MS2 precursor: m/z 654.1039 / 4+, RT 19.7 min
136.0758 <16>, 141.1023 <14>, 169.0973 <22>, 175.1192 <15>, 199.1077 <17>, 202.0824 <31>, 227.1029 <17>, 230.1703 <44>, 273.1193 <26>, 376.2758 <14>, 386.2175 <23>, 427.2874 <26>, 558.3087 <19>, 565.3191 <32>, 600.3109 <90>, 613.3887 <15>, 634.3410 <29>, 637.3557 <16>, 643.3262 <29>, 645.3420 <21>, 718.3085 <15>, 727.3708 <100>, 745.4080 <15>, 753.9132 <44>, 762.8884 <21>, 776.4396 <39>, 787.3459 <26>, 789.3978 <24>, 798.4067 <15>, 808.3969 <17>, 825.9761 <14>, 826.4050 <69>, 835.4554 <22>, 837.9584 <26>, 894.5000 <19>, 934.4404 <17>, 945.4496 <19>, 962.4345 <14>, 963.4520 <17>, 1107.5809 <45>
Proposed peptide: (tmt)-GPSSSSGSSVSK(tmt)PALPEPSGPSR
Match confidence: highly likely, 90%
PTMs: a TMT 6/10/11-plex tag on the N-terminus and a TMT 6/10/11-plex tag on K12
Calculated mass: 2612.3812 Da
Cleavages seen: 10 of 22
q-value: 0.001
Protein: Seipin-like protein (CTHT_0042810, G0SAM5)
Location: 386-408
Protein's organism: Chaetomium thermophilum
Residues whose order the peaks leave open: G1-S4, S6-G7, S11-K12, P13-A14, P16-E17, P18-S22
Fragment annotation: y1 = 175.12, y6 = 600.31, y8 = 826.41, y11 = 1107.58, y13 2+ = 776.44, y14 2+ = 825.98, b4 = 558.31, b5 = 645.34, b7 = 789.40, b9 = 963.45, b12 2+ = 753.91, b14 2+ = 837.96, b15 2+ = 894.50, y8-H2O = 808.40, b9-H2O = 945.45, PA-CO internal = 141.10, PA internal = 169.10, PE-CO internal = 199.11, PE internal = 227.10, SK(tmt)PA internal = 613.39, tag ion = 230.17

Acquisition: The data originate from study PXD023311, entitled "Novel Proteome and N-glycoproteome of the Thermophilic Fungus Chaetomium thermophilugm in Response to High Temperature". Sample species: Thermochaetoides thermophila. Experimental condition: strain: CGMCC 3.17990; material: mycelium; medium: CCM medium; time: 3 days growth; temperature: 30, 50 and 55 °C mixed in one TMT set; fraction: 3. The proteins underwent trypsin digestion. Spectra were recorded on Q Exactive Plus using HCD fragmentation.